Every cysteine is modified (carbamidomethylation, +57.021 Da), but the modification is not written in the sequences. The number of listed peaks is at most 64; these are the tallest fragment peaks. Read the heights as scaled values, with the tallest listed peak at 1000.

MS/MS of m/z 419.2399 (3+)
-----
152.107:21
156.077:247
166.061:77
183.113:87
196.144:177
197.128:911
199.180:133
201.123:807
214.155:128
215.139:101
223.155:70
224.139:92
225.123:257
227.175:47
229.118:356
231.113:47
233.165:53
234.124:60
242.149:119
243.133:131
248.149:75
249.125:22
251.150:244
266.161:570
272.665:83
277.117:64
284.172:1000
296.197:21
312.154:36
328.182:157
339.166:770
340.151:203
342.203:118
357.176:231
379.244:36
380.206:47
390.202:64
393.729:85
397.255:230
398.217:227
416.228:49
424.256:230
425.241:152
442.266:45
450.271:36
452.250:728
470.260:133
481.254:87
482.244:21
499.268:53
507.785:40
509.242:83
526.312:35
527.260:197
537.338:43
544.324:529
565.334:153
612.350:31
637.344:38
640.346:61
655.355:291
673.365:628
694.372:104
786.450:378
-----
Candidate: QLDLLEFIHK, firm
Mods: none
Elemental formula: C59H94N14O16
Calculated monoisotopic mass: 1254.6972 Da
Intensity explained: 78%
Cleavages seen: 7 of 9
Measured neutral mass: 1254.698 Da
Order not shown by the fragments: Q1-L2, H9-K10
Ions assigned:
-----
152.107:21 "unassigned"
156.077:247 "unassigned"
166.061:77 "unassigned"
183.113:87 "unassigned"
196.144:177 "unassigned"
197.128:911 "unassigned"
199.180:133 "int(LL-CO)"
201.123:807 "int(LD-CO)"
214.155:128 "a2"
215.139:101 "int(LE-CO)"
223.155:70 "int(IH-CO)"
224.139:92 "b2-H2O"
225.123:257 "b2-NH3"
227.175:47 "int(LL)"
229.118:356 "int(LD)"
231.113:47 "unassigned"
233.165:53 "unassigned"
234.124:60 "unassigned"
242.149:119 "b2"
243.133:131 "int(LE)"
248.149:75 "unassigned"
249.125:22 "int(EF-CO)"
251.150:244 "int(IH)"
266.161:570 "y2-H2O"
272.665:83 "y4++"
277.117:64 "int(EF)"
284.172:1000 "y2"
296.197:21 "unassigned"
312.154:36 "unassigned"
328.182:157 "y5-H2O++"
339.166:770 "b3-H2O"
340.151:203 "b3-NH3"
342.203:118 "int(LDL)"
357.176:231 "b3"
379.244:36 "y3-H2O"
380.206:47 "unassigned"
390.202:64 "int(LEF)"
393.729:85 "y6++"
397.255:230 "y3"
398.217:227 "int(FIH)"
416.228:49 "unassigned"
424.256:230 "unassigned"
425.241:152 "unassigned"
442.266:45 "a4"
450.271:36 "y7++"
452.250:728 "b4-H2O"
470.260:133 "b4"
481.254:87 "unassigned"
482.244:21 "unassigned"
499.268:53 "y8-NH3++"
507.785:40 "y8++"
509.242:83 "unassigned"
526.312:35 "y4-H2O"
527.260:197 "int(EFIH)"
537.338:43 "unassigned"
544.324:529 "y4"
565.334:153 "b5-H2O"
612.350:31 "unassigned"
637.344:38 "unassigned"
640.346:61 "unassigned"
655.355:291 "y5-H2O"
673.365:628 "y5"
694.372:104 "b6-H2O"
786.450:378 "y6"
-----

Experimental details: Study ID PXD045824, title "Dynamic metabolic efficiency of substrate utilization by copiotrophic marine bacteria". Species listed for the study: Alteromonas macleodii and Ruegeria pomeroyi DSS-3. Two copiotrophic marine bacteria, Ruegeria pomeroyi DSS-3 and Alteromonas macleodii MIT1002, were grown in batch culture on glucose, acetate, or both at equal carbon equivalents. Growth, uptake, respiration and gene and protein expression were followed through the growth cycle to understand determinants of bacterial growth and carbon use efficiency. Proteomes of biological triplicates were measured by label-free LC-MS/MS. The sample: strain: DSS-3; material: cells; medium: acetate. For digestion, trypsin was used. For these measurements the instrument was Orbitrap Fusion.